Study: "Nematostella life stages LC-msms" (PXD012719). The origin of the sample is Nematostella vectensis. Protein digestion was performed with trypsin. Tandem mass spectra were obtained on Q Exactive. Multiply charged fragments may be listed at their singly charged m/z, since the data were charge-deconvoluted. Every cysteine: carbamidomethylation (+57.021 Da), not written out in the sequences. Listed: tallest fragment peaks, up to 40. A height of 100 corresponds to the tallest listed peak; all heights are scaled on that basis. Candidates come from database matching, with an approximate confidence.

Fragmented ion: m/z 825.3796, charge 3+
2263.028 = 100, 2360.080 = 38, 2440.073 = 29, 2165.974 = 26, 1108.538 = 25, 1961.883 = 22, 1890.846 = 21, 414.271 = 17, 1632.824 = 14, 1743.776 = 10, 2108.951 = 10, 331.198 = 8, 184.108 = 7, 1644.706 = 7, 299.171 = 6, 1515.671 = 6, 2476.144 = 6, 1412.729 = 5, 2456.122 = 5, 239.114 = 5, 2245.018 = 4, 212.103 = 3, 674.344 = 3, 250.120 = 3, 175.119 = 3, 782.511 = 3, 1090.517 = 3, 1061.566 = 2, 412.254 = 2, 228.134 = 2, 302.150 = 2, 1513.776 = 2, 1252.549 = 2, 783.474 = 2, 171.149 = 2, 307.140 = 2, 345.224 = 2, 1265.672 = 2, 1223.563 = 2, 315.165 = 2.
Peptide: NPPGFAFVEYEDYRDAEEAVR, probability 99%
PTMs: none | Explained intensity: 71% | Backbone bonds with an ion: 14 of 20 | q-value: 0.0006 | Species: Nematostella vectensis | Measured neutral mass: 2473.117 Da | Order not fixed by the main ion series: Y10-E11, Y13-D15, A16-E18, A19-V20
Identified fragments: 2263.03 y19, 2360.08 y20, 2165.97 y18, 1108.54 y9, 1961.88 y16, 1890.85 y15, 1743.78 y14, 2108.95 y17, 184.11 a2, 1644.71 y13, 1515.67 y12, 2245.02 y19-H2O, 212.10 b2, 674.34 y6, 175.12 y1, 1090.52 y9-H2O, 302.15 int PGF, 345.22 y3, 1223.56 y10